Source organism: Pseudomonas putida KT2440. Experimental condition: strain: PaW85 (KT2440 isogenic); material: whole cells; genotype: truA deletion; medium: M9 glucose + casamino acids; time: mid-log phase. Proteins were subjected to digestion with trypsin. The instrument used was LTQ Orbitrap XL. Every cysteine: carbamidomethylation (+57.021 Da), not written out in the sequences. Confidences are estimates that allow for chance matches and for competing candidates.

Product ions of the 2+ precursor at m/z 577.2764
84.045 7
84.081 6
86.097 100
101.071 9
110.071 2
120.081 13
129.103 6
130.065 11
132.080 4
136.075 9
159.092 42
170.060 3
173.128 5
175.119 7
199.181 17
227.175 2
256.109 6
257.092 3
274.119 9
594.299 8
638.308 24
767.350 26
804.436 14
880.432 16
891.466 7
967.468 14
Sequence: WSIEGMFQR
How sure: 0.99
Other contenders: none
Molecular formula: C52H76N14O14S; Precursor error: -0.3 ppm; Explained intensity: 74%; Species: Pseudomonas putida; Order not shown by the fragments: G5-Q8
Interpreted peaks: imm E-H2O = 84.045, imm L/I = 86.097, imm Q = 101.071, imm F = 120.081, imm W = 159.092, y1+ = 175.119, b2-H2O+ = 256.109, b2+ = 274.119, y5+ = 638.308, y6+ = 767.350, y7+ = 880.432, y8+ = 967.468